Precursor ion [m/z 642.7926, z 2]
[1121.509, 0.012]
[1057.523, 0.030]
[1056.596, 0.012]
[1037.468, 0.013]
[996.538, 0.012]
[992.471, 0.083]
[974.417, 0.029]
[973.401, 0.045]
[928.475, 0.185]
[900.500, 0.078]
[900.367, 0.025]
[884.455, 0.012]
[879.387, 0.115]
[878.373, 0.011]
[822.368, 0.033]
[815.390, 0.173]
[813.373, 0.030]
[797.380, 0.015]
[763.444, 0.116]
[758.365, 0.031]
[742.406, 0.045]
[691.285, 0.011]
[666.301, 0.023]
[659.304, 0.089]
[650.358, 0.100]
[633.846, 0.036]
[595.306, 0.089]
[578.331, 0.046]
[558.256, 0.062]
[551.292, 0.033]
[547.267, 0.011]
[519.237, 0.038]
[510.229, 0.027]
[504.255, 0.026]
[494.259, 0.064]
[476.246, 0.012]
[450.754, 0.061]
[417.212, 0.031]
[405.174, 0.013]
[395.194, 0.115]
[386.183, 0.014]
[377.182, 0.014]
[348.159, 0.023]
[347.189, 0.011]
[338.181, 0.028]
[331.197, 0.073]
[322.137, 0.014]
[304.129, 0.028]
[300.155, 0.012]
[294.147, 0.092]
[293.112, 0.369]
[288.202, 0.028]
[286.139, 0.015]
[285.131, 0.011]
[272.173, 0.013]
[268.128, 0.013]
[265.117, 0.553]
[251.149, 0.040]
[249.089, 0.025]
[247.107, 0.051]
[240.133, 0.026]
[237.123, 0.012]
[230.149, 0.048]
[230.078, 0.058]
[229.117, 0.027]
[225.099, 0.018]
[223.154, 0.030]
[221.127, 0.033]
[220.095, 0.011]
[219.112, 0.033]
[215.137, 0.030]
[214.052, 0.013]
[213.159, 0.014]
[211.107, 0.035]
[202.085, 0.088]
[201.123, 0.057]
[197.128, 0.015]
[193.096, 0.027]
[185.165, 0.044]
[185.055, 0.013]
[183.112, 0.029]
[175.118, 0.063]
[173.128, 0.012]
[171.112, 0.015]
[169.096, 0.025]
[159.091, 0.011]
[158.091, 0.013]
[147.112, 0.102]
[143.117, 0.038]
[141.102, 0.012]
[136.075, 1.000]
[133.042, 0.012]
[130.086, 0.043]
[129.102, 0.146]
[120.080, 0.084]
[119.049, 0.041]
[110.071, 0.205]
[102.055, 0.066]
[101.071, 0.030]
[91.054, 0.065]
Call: YELGYTYTM[+15.9949]K
ID confidence: almost certain, 99%
Formula: C59H85N11O19S
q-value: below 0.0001
Species: Mytilus edulis
Observed mass: 1283.571 Da
Residues whose order the peaks leave open: none
Ion assignments:
147.112 → y1
294.147 → y2
395.194 → y3
558.256 → y4
659.304 → y5
822.368 → y6
879.387 → y7
992.471 → y8
1121.509 → y9
293.112 → b2
129.102 → y1-H2O
130.086 → y1-NH3
230.149 → y2-CH4SO
331.197 → y3-CH4SO
377.182 → y3-H2O
494.259 → y4-CH4SO
595.306 → y5-CH4SO
758.365 → y6-CH4SO
815.390 → y7-CH4SO
928.475 → y8-CH4SO
265.117 → a2
143.117 → internal LG-CO
171.112 → internal LG
249.089 → internal TM[+15.9949]
300.155 → internal ELG
304.129 → internal GYT-H2O
322.137 → internal GYT
102.055 → imm. E
136.075 → imm. Y

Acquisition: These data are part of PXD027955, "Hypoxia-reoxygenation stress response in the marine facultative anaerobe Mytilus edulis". The material is from Mytilus edulis. Sample details: material: digestive gland mitochondria; extract: phosphoprotein enrichment; treatment: normoxic control. Enzyme: trypsin. Spectrometer: Q Exactive.